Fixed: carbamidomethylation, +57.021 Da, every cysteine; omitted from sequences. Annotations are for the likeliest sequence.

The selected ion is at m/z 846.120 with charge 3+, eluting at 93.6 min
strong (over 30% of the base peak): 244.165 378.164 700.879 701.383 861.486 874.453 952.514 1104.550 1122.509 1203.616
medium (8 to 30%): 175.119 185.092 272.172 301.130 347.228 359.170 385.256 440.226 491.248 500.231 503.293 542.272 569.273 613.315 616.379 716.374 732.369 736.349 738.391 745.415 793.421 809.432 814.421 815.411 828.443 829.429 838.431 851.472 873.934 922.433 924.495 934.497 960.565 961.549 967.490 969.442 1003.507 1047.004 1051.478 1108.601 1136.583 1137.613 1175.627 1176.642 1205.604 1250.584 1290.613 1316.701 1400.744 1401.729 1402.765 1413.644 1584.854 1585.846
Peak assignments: 175.119 is y_1, 272.172 is y_2, 385.256 is y_3, 861.486 is y_7, 960.565 is y_8, 1175.627 is y_10, 1400.744 is y_13, 700.879 is y_13 2+, 1584.854 is y_15, 851.472 is b_9, 952.514 is b_10, 1136.583 is b_12, 838.431 is b_18 2+, 934.497 is b_10-H2O, 716.374 is b_16-NH3 2+, 829.429 is b_18-H2O 2+, 701.383 is y_13 2+ isotope, 1585.846 is y_15 isotope
Plausible peptides: {"SAPRPSLAATPSPGASQVYEALLPR": "highly likely"}
Cleavages seen: 9 of 24 | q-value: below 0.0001 | Precursor neutral mass: 2535.338 Da

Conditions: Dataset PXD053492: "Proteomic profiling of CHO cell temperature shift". The sample material stems from Cricetulus griseus. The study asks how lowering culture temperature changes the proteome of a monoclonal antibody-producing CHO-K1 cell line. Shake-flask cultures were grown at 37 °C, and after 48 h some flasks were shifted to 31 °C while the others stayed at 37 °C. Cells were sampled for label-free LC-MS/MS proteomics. Experimental condition: strain: CHO-K1 (monoclonal antibody producing); material: cells; medium: SFM-II; treatment: 37 °C (no shift). The protease here was trypsin. Instrument = Orbitrap Eclipse; fragmentation = HCD.